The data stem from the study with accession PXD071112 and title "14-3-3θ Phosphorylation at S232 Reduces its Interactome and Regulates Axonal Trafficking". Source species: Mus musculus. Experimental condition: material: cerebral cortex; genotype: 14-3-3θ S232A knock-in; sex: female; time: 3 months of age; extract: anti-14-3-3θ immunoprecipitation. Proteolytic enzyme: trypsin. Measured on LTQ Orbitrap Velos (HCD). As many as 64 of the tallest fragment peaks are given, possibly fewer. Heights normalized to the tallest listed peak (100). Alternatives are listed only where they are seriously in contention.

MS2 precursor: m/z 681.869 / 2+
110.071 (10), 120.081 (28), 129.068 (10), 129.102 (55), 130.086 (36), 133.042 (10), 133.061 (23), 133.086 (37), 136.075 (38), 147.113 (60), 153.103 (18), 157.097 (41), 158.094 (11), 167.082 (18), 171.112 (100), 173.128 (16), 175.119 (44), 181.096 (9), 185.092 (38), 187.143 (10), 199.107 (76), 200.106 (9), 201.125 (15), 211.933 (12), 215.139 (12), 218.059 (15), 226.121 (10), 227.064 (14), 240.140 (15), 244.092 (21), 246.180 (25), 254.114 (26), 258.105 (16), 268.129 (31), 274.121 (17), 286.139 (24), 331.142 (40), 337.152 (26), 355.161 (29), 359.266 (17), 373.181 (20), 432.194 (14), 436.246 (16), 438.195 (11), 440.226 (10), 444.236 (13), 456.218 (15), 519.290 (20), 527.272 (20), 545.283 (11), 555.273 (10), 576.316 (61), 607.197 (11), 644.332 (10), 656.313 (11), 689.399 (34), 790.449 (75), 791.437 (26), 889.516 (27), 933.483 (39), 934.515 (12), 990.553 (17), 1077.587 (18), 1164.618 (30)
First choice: TPSSTVTLGC(cam)LVK [99%]
Elemental formula: C58H103N15O20S
Matched intensity: 63%
Bonds covered: 11 of 12
Neutral mass: 1361.723 Da
Order not shown by the fragments: T1-P2
Peak annotations: 129.102 (y1-H2O+); 130.086 (y1-NH3+); 133.042 (imm. C(cam)); 147.113 (y1+); 157.097 (PS-CO internal); 167.082 (PS-H2O internal); 171.112 (a2+); 173.128 (TV-CO internal); 181.096 (b2-H2O+); 185.092 (PS internal); 187.143 (TL-CO internal); 199.107 (b2+); 201.125 (TV internal); 215.139 (TL internal); 218.059 (GC(cam) internal); 246.180 (y2+); 268.129 (b3-H2O+); 274.121 (C(cam)L internal); 286.139 (b3+); 331.142 (LGC(cam) internal); 355.161 (b4-H2O+); 359.266 (y3+); 519.290 (y4+); 555.273 (b6-H2O+); 576.316 (y5+); 656.313 (b7-H2O+); 689.399 (y6+); 790.449 (y7+); 889.516 (y8+); 990.553 (y9+); 1077.587 (y10+); 1164.618 (y11+)